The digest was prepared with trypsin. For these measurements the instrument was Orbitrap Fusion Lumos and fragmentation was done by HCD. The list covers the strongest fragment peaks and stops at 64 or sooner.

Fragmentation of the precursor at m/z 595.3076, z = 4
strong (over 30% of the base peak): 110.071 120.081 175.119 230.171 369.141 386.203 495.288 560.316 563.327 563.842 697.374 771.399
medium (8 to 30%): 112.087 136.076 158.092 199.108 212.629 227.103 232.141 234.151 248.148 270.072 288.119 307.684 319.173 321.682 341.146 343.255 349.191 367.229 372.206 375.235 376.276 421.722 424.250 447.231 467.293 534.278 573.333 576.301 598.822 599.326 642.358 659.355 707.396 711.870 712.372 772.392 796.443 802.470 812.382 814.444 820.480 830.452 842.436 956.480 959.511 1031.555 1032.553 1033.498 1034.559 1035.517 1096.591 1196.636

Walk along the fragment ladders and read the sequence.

At charge 4+, a precursor m/z of 595.3076 gives a neutral mass of 2377.201 Da.

Take water plus a proton (19.018) as the start and read the y series from the C-terminus:
y1 175.119: +156.101 = R
y2 232.141: +57.022 = G
y3 319.173: +87.032 = S
y4 447.231: +128.058 = Q
y5 560.316: +113.085 = L/I
y6 697.374: +137.058 = H
y7 796.443: +99.069 = V
y? 1196.636: +400.193 = an open gap
End of the y ladder to MH+: 1181.57 = an open gap

b series, N-terminal end first, starting from the mass of a proton (1.007):
b1 367.229: +366.222 = H with the terminal +229.16
b2 424.250: +57.021 = G
b3 495.288: +71.038 = A
b4 642.358: +147.070 = F
b5 771.399: +129.041 = E
b6 842.436: +71.037 = A
b7 956.480: +114.044 = N

The complement of y 1196.636 lies 226.10 from b 956.480: maybe E + P; order not shown

Sequence with mass gaps: [TMT6plex]-HGAFEAN[226.10 Da][400.193 Da]VHLQSGR. Leu and Ile weigh the same, so both are written L.

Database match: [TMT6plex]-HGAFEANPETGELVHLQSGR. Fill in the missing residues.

PE weighs 226.095, for the gap of 226.10.
TGEL weighs 400.196, for the gap of 400.193.
The whole peptide comes to 2377.198 Da, against 2377.201 measured.

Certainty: firm, 99%
Annotation:
  110.07 immonium H
  112.09 immonium R-NH3
  120.08 immonium F
  158.09 y(1)-NH3
  175.12 y(1)
  199.11 int(PE-CO)
  212.63 b(2)^2
  227.10 int(PE)
  230.17 tag ion
  232.14 y(2)
  248.15 b(3)^2
  288.12 int(ETG)
  319.17 y(3)
  321.68 b(4)^2
  341.15 int(NPE)
  349.19 y(6)^2
  367.23 b(1)
  386.20 b(5)^2
  421.72 b(6)^2
  424.25 b(2)
  447.23 y(4)
  467.29 a(3)
  495.29 b(3)
  560.32 y(5)
  598.82 y(11)^2
  599.33 y(11)^2+i
  642.36 b(4)
  697.37 y(6)
  711.87 y(13)^2
  712.37 y(13)^2+i
  771.40 b(5)
  772.39 b(5)+i
  796.44 y(7)
  814.44 a(6)
  842.44 b(6)
  956.48 b(7)
  1035.52 b(8)-H2O
  1196.64 y(11)